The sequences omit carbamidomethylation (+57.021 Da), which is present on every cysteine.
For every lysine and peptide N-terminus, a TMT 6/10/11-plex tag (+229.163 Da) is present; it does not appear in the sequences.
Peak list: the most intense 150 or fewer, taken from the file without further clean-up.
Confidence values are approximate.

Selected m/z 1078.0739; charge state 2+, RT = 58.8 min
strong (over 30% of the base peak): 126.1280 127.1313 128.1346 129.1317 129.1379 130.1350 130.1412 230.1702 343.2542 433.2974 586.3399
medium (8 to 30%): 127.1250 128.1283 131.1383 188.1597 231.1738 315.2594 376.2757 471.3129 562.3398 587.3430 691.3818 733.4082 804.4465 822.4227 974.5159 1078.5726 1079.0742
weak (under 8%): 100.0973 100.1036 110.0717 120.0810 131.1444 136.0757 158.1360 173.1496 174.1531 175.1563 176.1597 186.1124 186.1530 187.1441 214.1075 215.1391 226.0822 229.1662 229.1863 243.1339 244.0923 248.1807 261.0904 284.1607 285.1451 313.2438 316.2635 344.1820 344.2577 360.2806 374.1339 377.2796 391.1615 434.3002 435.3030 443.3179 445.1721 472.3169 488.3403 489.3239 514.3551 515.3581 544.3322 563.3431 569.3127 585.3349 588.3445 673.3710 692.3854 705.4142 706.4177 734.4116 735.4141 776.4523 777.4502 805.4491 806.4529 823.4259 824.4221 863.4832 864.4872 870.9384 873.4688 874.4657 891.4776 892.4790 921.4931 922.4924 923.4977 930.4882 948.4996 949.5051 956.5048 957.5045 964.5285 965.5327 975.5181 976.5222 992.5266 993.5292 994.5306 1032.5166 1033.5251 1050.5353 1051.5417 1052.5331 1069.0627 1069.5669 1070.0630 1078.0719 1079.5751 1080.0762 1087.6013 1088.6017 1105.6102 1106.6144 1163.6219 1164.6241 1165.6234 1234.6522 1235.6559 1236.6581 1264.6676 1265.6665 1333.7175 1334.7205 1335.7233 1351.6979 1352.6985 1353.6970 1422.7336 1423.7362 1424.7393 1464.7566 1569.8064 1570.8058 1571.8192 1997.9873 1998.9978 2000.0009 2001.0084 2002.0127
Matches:
- LQDFASTIEVMEEGK: 99%
Chemical formula: C89[13C]8H157N19[15N]2O31S
Calculated monoisotopic mass: 2154.1284 Da
Precursor mass error: +2.2 ppm
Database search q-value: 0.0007
Source protein: Myosin-11 (Myh11, O08638)
Peak labels:
mz,ion
120.0810,imm. F
126.1280,tag reporter
127.1250,tag reporter
127.1313,tag reporter
128.1283,tag reporter
128.1346,tag reporter
129.1317,tag reporter
129.1379,tag reporter
130.1350,tag reporter
130.1412,tag reporter
131.1383,tag reporter
131.1444,tag reporter
187.1441,int(TI-CO)
215.1391,int(TI)
230.1702,tag ion
231.1738,tag ion isotope
243.1339,int(IE)
244.0923,int(QD)
261.0904,int(ME)
315.2594,a1+
316.2635,a1+ isotope
343.2542,b1+
344.1820,int(TIE)
344.2577,b1+ isotope
376.2757,y1+
377.2796,y1+ isotope
391.1615,int(QDF)
433.2974,y2+
434.3002,y2+ isotope
435.3030,y2+ 2nd isotope
443.3179,a2+
471.3129,b2+
472.3169,b2+ isotope
544.3322,y3-H2O+
562.3398,y3+
563.3431,y3+ isotope
569.3127,b3-NH3+
586.3399,b3+
587.3430,b3+ isotope
588.3445,b3+ 2nd isotope
673.3710,y4-H2O+
691.3818,y4+
692.3854,y4+ isotope
705.4142,a4+
706.4177,a4+ isotope
733.4082,b4+
734.4116,b4+ isotope
735.4141,b4+ 2nd isotope
776.4523,a5+
777.4502,a5+ isotope
804.4465,b5+
805.4491,b5+ isotope
806.4529,b5+ 2nd isotope
822.4227,y5+
823.4259,y5+ isotope
824.4221,y5+ 2nd isotope
863.4832,a6+
864.4872,a6+ isotope
873.4688,b6-H2O+
874.4657,b6-H2O+ isotope
891.4776,b6+
892.4790,b6+ isotope
921.4931,y6+
922.4924,y6+ isotope
923.4977,y6+ 2nd isotope
964.5285,a7+
965.5327,a7+ isotope
974.5159,b7-H2O+
975.5181,b7-H2O+ isotope
976.5222,b7-H2O+ 2nd isotope
992.5266,b7+
993.5292,b7+ isotope
994.5306,b7+ 2nd isotope
1032.5166,y7-H2O+
1033.5251,y7-H2O+ isotope
1050.5353,y7+
1051.5417,y7+ isotope
1069.0627,precursor-H2O++
1069.5669,precursor-H2O++ isotope
1070.0630,precursor-H2O++ 2nd isotope
1078.0719,precursor++
1078.5726,precursor++ isotope
1079.0742,precursor++ 2nd isotope
1079.5751,precursor++ 3rd isotope
1087.6013,b8-H2O+
1088.6017,b8-H2O+ isotope
1105.6102,b8+
1106.6144,b8+ isotope
1163.6219,y8+
1164.6241,y8+ isotope
1165.6234,y8+ 2nd isotope
1234.6522,b9+
1235.6559,b9+ isotope
1236.6581,b9+ 2nd isotope
1264.6676,y9+
1265.6665,y9+ isotope
1333.7175,b10+
1334.7205,b10+ isotope
1335.7233,b10+ 2nd isotope
1351.6979,y10+
1352.6985,y10+ isotope
1353.6970,y10+ 2nd isotope
1422.7336,y11+
1423.7362,y11+ isotope
1424.7393,y11+ 2nd isotope
1464.7566,b11+
1569.8064,y12+
1570.8058,y12+ isotope
1571.8192,y12+ 2nd isotope

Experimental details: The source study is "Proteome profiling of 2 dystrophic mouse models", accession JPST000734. Sample origin: Mus musculus. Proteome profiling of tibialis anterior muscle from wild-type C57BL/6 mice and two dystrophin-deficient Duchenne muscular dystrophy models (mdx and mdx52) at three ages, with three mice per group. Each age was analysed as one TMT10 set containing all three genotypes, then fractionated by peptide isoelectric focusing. Sample details: strain: C57BL/6 background; material: tibialis anterior muscle; health: mixed: healthy and Duchenne muscular dystrophy models; time: 80 weeks of age; multiplexed genotypes: wild type, mdx, mdx52 (3 mice each); fraction: IEF fraction 19. Proteolytic enzyme: trypsin. Which instrument and fragmentation? Q Exactive and HCD.